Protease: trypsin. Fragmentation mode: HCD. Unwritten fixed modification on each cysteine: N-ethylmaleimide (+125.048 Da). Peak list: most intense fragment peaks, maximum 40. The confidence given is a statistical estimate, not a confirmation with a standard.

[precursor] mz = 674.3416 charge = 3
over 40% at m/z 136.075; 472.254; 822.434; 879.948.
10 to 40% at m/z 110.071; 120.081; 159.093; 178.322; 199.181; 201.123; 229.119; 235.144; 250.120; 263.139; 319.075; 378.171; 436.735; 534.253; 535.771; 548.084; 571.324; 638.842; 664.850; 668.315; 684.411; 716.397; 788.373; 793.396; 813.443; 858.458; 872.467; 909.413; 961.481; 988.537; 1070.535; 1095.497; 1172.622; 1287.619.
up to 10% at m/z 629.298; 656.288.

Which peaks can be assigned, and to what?
y5: 472.254
y6: 571.324
y7: 684.411
y8: 813.443
y12(2+): 716.397
y14(2+): 822.434
y15(2+): 879.948
y16(2+): 961.481
b2: 263.139
b3: 378.171
b7: 909.413
b8: 1095.497
a2: 235.144
imm(Y): 136.075
imm(W): 159.093

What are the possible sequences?
VYDPDRYWIEIVPNGGK
Certainty: 0.99
Alternatives: none in contention

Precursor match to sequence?
That is an error of -1.2 ppm, since the calculated m/z is 674.3424.